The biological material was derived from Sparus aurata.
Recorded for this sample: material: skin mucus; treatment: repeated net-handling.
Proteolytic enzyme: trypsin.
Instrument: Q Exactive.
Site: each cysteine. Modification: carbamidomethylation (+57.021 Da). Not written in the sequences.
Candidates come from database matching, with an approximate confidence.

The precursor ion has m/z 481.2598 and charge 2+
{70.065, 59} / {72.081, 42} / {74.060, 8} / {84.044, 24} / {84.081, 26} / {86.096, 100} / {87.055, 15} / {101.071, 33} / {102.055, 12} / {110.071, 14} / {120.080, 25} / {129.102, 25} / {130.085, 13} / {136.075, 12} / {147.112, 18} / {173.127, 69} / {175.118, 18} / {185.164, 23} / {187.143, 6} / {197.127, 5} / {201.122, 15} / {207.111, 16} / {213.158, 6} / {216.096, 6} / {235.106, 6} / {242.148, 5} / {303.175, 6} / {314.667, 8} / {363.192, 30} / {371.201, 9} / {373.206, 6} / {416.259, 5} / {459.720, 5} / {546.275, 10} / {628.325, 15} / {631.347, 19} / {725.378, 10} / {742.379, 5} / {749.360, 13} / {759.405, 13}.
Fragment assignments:
mz,ion
147.112,y1+
749.360,y7+
213.158,b2+
129.102,y1-H2O+
130.085,y1-NH3+
185.164,a2+
72.081,Imm-V
84.044,Imm-E-H2O
84.081,Imm-K-NH3
86.096,Imm-L/I
102.055,Imm-E
Possible peptides:
1) VLSGEELSK, probability 80%
2) another sequence or form, probability 20%
Measured neutral mass: 960.505 Da